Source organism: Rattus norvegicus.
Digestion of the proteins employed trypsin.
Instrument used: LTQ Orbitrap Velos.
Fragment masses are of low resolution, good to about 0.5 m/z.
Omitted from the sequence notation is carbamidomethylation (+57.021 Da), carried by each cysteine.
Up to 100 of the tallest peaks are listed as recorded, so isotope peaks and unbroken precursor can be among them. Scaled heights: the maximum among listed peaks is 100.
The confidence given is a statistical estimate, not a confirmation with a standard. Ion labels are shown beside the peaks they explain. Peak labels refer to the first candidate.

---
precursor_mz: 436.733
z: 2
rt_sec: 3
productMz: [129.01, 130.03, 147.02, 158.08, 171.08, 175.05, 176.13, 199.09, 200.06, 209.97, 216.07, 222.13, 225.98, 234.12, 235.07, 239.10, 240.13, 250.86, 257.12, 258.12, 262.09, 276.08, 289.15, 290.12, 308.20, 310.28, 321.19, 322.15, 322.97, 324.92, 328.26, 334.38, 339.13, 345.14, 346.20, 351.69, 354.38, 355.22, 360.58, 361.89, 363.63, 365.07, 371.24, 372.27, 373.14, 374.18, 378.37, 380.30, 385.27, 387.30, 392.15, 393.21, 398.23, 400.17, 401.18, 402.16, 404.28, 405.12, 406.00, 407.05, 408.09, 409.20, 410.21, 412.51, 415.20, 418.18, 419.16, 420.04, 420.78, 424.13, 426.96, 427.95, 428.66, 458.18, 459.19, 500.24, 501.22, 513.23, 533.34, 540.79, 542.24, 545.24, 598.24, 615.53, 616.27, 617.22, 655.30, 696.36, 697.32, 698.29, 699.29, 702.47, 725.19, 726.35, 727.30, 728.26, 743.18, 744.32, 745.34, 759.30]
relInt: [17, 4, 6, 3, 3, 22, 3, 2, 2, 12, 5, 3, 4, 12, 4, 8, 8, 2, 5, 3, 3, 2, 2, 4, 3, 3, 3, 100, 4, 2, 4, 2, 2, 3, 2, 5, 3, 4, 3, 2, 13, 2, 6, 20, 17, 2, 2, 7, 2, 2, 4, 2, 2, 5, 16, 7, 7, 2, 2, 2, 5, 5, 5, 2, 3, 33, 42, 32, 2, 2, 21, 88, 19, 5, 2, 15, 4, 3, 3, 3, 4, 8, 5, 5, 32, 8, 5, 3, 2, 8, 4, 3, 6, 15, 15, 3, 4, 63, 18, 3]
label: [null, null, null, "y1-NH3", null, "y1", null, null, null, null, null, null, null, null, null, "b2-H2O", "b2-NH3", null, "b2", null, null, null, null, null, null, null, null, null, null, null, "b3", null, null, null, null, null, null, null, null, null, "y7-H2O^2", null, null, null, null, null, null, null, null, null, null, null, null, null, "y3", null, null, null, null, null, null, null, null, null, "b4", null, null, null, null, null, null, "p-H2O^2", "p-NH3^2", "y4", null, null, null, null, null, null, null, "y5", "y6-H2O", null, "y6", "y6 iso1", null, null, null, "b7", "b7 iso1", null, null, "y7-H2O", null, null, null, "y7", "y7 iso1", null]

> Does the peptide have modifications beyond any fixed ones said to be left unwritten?
Modifications to report: none.

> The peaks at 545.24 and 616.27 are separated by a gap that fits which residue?
gap=71.03; residue=alanine (A); residue mass=71.04

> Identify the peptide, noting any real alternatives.
KQASGPER
Estimated confidence: high, 85%
Other candidates: RTNEPQK - very low, 10%

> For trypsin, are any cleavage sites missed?
Missed sites: 1, after K1.

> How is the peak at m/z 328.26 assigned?
m/z 328.26 corresponds to b3, i.e. the first 3 residues (KQA), charge 1+.

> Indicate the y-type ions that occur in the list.
y1, y3, y4, y5, y6 and y7.